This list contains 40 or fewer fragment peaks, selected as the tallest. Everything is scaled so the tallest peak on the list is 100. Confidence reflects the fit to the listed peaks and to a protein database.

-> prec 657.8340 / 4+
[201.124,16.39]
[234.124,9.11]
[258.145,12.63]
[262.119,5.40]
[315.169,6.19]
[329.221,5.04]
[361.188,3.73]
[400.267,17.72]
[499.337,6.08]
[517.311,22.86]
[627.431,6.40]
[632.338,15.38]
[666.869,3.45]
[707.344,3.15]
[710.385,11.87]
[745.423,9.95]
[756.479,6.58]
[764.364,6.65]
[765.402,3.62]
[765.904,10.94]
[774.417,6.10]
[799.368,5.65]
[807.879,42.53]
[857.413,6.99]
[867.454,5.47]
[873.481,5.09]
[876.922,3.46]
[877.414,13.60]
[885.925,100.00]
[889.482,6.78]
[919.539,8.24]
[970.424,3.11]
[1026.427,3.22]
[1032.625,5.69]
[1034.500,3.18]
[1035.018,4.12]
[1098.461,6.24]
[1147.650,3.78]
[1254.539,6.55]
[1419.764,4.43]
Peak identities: 400.267 y3, 499.337 y4, 627.431 y5, 756.479 y6, 919.539 y7, 1032.625 y8, 1147.650 y9, 666.869 y11++, 1419.764 y12, 710.385 y12++, 774.417 y13++, 867.454 y14++, 201.124 b2, 315.169 b3, 765.402 y13-H2O++, 765.904 y13-NH3++, 361.188 internal NFV
Likeliest peptide: SINFVGNYWQSNADLYEKVPKR
Match confidence: fairly high, 90%
Competing matches: none close
PTMs: none; Formula: C120H178N32O35; Monoisotopic mass: 2627.3132 Da; Matched intensity: 30%; Backbone bonds with an ion: 13 of 21; Protein match: Arylphorin (LOC113516268, Q24995); Residues: 364-385; Residues the ladder does not order: S1-I2, F4-Y8, N12-A13, P20-R22

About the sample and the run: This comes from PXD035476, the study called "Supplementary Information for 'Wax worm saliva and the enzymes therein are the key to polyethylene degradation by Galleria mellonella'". Source species: Galleria mellonella. The study asks whether wax worm (Galleria mellonella larva) saliva and its enzymes oxidize and depolymerize polyethylene. Saliva proteins were profiled by shotgun proteomics, and fractions from size exclusion and ion exchange chromatography were analysed to narrow down candidate oxidases. Recorded for this sample: material: saliva; time: larva; medium: beeswax. The digest was prepared with trypsin. Instrument | Q Exactive HF.